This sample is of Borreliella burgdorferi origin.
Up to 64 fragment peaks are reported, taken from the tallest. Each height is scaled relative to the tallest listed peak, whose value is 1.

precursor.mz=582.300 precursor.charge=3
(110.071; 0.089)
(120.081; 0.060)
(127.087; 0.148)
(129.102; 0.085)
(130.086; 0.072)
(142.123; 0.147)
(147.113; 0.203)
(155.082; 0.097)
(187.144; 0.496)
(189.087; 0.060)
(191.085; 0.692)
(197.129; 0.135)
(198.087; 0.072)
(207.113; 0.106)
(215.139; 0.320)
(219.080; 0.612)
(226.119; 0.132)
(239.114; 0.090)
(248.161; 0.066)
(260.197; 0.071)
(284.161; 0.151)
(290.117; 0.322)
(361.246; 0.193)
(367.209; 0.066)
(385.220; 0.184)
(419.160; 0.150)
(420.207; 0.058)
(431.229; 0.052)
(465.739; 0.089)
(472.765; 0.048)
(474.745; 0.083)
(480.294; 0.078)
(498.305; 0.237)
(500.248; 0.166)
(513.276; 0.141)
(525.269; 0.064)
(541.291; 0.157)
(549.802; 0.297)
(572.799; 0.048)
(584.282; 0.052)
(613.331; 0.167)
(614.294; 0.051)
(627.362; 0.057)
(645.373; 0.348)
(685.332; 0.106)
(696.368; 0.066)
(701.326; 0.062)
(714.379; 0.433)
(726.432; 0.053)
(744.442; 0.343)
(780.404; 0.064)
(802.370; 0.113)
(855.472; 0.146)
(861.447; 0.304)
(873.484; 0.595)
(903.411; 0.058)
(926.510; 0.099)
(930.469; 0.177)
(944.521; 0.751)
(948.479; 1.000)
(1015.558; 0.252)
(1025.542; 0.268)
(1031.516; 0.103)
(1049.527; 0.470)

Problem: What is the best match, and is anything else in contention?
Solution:
  [Acetyl]-SEAIRMAAEVFHTLK | 0.90

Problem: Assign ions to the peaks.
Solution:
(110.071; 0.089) immonium H
(120.081; 0.060) immonium F
(127.087; 0.148) unassigned
(129.102; 0.085) y(1)-18
(130.086; 0.072) y(1)-17
(142.123; 0.147) unassigned
(147.113; 0.203) y(1)
(155.082; 0.097) unassigned
(187.144; 0.496) unassigned
(189.087; 0.060) unassigned
(191.085; 0.692) unassigned
(197.129; 0.135) unassigned
(198.087; 0.072) unassigned
(207.113; 0.106) unassigned
(215.139; 0.320) unassigned
(219.080; 0.612) unassigned
(226.119; 0.132) unassigned
(239.114; 0.090) unassigned
(248.161; 0.066) unassigned
(260.197; 0.071) y(2)
(284.161; 0.151) unassigned
(290.117; 0.322) unassigned
(361.246; 0.193) y(3)
(367.209; 0.066) unassigned
(385.220; 0.184) unassigned
(419.160; 0.150) unassigned
(420.207; 0.058) unassigned
(431.229; 0.052) unassigned
(465.739; 0.089) unassigned
(472.765; 0.048) y(8)^2
(474.745; 0.083) unassigned
(480.294; 0.078) y(4)-18
(498.305; 0.237) y(4)
(500.248; 0.166) unassigned
(513.276; 0.141) unassigned
(525.269; 0.064) unassigned
(541.291; 0.157) unassigned
(549.802; 0.297) unassigned
(572.799; 0.048) unassigned
(584.282; 0.052) unassigned
(613.331; 0.167) unassigned
(614.294; 0.051) unassigned
(627.362; 0.057) y(5)-18
(645.373; 0.348) y(5)
(685.332; 0.106) unassigned
(696.368; 0.066) unassigned
(701.326; 0.062) unassigned
(714.379; 0.433) unassigned
(726.432; 0.053) y(6)-18
(744.442; 0.343) y(6)
(780.404; 0.064) unassigned
(802.370; 0.113) unassigned
(855.472; 0.146) y(7)-18
(861.447; 0.304) unassigned
(873.484; 0.595) y(7)
(903.411; 0.058) unassigned
(926.510; 0.099) y(8)-18
(930.469; 0.177) unassigned
(944.521; 0.751) y(8)
(948.479; 1.000) unassigned
(1015.558; 0.252) y(9)
(1025.542; 0.268) unassigned
(1031.516; 0.103) unassigned
(1049.527; 0.470) unassigned

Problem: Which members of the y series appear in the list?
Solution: y1, y2, y3, y4, y5, y6, y7, y8 and y9.

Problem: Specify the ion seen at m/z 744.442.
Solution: m/z 744.442 corresponds to y(6), i.e. the last 6 residues (VFHTLK), charge 1+.